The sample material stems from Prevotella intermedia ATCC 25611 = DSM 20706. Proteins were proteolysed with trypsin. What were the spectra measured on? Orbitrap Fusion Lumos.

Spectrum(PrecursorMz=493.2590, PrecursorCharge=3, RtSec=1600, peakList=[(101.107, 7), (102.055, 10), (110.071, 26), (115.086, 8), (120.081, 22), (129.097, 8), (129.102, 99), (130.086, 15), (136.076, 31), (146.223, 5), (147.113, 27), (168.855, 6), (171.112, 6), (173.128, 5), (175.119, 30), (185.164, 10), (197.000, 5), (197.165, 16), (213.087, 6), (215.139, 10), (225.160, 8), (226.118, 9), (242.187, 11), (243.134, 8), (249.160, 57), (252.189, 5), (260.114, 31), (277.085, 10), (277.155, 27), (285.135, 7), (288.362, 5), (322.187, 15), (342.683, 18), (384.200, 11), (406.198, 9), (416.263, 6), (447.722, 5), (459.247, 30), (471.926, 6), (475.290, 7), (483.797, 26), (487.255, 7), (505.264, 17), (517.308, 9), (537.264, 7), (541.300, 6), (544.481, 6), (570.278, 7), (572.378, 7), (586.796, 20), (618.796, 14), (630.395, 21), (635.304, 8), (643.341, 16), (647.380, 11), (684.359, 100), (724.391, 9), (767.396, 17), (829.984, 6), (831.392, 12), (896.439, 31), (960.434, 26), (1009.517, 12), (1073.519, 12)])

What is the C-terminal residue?
R, that is, arginine.

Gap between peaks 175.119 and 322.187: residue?
The spacing comes out at 147.068. That corresponds to phenylalanine (F), residue mass 147.068.

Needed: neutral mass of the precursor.
1476.755 Da, calculated as (m/z − 1.00728) × 3.

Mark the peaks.
y1 (175.119) | y2 (322.187) | y3 (459.247) | y5 (684.359) | y5++ (342.683) | y6 (831.392) | y7 (960.434) | y8 (1073.519) | y8++ (537.264) | y9++ (618.796) | b2 (242.187) | b5 (647.380) | y4-NH3 (570.278) | y6-CH4SO (767.396) | y7-CH4SO (896.439) | y8-CH4SO (1009.517) | y8-CH4SO++ (505.264) | y9-CH4SO++ (586.796) | b2-NH3 (225.160) | a1 (101.107) | precursor-CH4SO+++ (471.926) | precursor-H2O+++ (487.255) | internal YIE (406.198) | immonium E (102.055) | immonium H (110.071) | immonium F (120.081) | immonium Y (136.076)

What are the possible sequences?
KLYIEM[Oxidation]PQHFR
Probability: 99%
Other contenders: none

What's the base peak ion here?
The peak at m/z 684.359 comes from y5, that is, the last 5 residues (PQHFR), charge 1+.

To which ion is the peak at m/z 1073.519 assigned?
Ion y8 is the peak at m/z 1073.519: the last 8 residues (IEMPQHFR), charge 1+.

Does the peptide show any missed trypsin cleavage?
1, on the C-terminal side of K1.